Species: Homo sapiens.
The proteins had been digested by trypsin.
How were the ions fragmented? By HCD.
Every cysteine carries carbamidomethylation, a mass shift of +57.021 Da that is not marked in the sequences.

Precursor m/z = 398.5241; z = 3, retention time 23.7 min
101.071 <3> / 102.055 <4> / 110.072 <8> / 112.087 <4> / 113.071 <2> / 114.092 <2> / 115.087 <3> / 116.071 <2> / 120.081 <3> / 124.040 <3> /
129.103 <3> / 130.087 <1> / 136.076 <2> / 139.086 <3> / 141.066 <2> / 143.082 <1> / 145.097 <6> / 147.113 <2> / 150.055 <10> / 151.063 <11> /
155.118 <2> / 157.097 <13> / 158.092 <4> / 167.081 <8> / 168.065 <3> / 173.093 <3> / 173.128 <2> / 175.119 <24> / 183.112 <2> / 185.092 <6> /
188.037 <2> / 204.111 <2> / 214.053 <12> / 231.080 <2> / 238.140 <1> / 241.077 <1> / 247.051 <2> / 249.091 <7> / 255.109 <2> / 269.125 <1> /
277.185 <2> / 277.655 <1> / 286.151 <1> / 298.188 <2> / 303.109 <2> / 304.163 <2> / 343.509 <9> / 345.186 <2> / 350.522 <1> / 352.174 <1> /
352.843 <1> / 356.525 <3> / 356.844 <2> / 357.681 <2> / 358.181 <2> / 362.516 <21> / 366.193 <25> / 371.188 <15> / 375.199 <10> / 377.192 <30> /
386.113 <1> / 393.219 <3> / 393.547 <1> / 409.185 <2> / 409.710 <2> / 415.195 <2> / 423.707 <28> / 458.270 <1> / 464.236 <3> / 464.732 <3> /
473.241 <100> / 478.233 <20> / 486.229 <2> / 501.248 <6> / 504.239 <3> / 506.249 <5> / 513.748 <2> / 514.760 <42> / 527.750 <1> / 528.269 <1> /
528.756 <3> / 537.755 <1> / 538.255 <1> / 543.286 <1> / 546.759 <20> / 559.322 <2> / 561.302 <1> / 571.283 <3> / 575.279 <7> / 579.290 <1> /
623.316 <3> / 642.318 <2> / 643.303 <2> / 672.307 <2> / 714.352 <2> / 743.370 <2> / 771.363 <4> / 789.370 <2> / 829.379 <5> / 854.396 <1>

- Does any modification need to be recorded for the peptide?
  Yes, as follows: oxidation on M2.

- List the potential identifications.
  TM[Oxidation]VDRAEAER (confidence 0.99)

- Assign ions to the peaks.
  102.055 E immonium, 112.087 R-NH3 immonium, 158.092 y1-NH3, 175.119 y1, 185.092 b2-CH4SO, 231.080 b2-H2O, 249.091 b2, 286.151 y2-H2O, 304.163 y2, 357.681 y6-NH3++, 366.193 y6++, 375.199 y3, 377.192 p-CH4SO+++, 415.195 y7-NH3++, 423.707 y7++, 464.236 y8-H2O++, 464.732 y8-NH3++, 473.241 y8++, 486.229 y4-H2O, 504.239 y4, 514.760 y9-CH4SO++, 537.755 y9-H2O++, 538.255 y9-H2O++ M+1, 546.759 y9++, 575.279 y5, 672.307 b6-H2O, 714.352 y6-NH3, 829.379 y7-NH3